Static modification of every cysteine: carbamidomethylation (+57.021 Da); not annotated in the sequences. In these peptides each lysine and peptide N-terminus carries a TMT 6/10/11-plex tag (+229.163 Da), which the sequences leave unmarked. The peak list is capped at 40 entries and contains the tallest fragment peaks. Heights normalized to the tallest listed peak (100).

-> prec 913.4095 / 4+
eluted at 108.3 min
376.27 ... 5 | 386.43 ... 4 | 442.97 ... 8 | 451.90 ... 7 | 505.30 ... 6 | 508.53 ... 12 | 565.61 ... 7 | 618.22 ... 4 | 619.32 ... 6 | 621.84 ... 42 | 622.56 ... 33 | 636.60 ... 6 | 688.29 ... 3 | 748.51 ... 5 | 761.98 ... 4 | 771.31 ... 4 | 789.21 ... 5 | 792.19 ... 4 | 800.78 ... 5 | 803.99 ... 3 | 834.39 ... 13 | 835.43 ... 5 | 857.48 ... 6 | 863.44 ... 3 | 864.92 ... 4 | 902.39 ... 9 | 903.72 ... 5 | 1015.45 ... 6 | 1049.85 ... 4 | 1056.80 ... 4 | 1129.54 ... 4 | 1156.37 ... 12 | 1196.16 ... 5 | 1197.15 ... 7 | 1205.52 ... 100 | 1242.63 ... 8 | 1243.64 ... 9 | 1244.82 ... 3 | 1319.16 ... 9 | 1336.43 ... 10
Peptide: DSQQTLINIPSLNDS(+79.97)DS(+79.97)EIEDISEIESNR (0.40) or DSQQTLINIPS(+79.97)LNDSDS(+79.97)EIEDISEIESNR (0.25) or DSQQTLINIPS(+79.97)LNDS(+79.97)DSEIEDISEIESNR (0.15) or DSQQTLINIPSLNDS(+79.97)DSEIEDIS(+79.97)EIESNR (0.05) or something unlisted (0.15)
Same sequence; the site is what is uncertain.
Fragment annotation under the best match:
376.27 ... 5 = y_3 | 386.43 ... 4 = n/a | 442.97 ... 8 = n/a | 451.90 ... 7 = n/a | 505.30 ... 6 = y_4 | 508.53 ... 12 = b_7²⁺ | 565.61 ... 7 = n/a | 618.22 ... 4 = y_5 | 619.32 ... 6 = n/a | 621.84 ... 42 = b_9²⁺ | 622.56 ... 33 = n/a | 636.60 ... 6 = n/a | 688.29 ... 3 = b_4 | 748.51 ... 5 = n/a | 761.98 ... 4 = n/a | 771.31 ... 4 = b_5-H2O | 789.21 ... 5 = b_5 | 792.19 ... 4 = n/a | 800.78 ... 5 = y_13²⁺ | 803.99 ... 3 = n/a | 834.39 ... 13 = y_7 | 835.43 ... 5 = y_7 13C | 857.48 ... 6 = n/a | 863.44 ... 3 = n/a | 864.92 ... 4 = n/a | 902.39 ... 9 = b_6 | 903.72 ... 5 = n/a | 1015.45 ... 6 = b_7 | 1049.85 ... 4 = n/a | 1056.80 ... 4 = n/a | 1129.54 ... 4 = b_8 | 1156.37 ... 12 = y_19²⁺ | 1196.16 ... 5 = n/a | 1197.15 ... 7 = n/a | 1205.52 ... 100 = n/a | 1242.63 ... 8 = b_9 | 1243.64 ... 9 = n/a | 1244.82 ... 3 = n/a | 1319.16 ... 9 = n/a | 1336.43 ... 10 = n/a

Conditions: Species: Homo sapiens. Sample conditions: strain: HEK293T; material: cells; extract: phosphopeptide enrichment (Fe-NTA); fraction: 3. The protease used was trypsin. Note that the data were acquired on Orbitrap Fusion Lumos with CID fragmentation. MS2 resolution: low (0.5 m/z tolerance).